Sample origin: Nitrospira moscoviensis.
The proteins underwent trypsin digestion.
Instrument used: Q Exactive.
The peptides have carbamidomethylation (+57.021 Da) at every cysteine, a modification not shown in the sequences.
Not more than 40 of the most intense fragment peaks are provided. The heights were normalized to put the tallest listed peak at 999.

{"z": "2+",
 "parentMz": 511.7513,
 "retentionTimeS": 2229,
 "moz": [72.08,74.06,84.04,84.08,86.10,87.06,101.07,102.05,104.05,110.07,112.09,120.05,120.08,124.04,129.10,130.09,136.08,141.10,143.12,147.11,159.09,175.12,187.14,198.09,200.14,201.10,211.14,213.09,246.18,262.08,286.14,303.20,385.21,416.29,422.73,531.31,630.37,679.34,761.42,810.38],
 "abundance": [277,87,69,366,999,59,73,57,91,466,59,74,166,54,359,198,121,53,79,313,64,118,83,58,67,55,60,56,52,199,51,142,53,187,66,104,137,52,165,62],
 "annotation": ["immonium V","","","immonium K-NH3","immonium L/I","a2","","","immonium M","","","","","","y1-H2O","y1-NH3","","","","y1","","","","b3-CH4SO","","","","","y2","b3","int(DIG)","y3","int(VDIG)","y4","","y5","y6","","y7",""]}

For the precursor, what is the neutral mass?
First m/z − 1.00728, then × 2: 1021.488 Da.

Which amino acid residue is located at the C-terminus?
Lysine (K).

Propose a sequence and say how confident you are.
  GGM(+15.99)MVDIGVK | near certain